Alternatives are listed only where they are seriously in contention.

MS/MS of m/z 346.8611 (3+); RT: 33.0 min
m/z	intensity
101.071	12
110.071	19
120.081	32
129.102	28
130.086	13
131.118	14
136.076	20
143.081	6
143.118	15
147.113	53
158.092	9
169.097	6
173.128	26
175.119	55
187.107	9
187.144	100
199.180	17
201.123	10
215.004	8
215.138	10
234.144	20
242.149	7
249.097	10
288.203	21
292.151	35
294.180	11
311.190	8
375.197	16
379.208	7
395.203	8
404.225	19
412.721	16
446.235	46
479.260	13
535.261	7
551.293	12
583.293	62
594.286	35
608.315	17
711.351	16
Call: TLIQHAAER
Confidence: very high, 99%
Next best: none
Precursor error: -0.3 ppm
Order taken from the database: T1-L2, A7-E8
Interpreted peaks: imm. Q (101.071); imm. H (110.071); int AA (143.081); y1-NH3 (158.092); y1 (175.119); a2 (187.144); b2 (215.138); int IQ (242.149); y5(2+) (292.151); y3 (375.197); int IQH (379.208); y7(2+) (412.721); y4 (446.235); y5 (583.293); y6 (711.351)

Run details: Digestion enzyme: trypsin. Measurements were performed with Q Exactive HF as the instrument.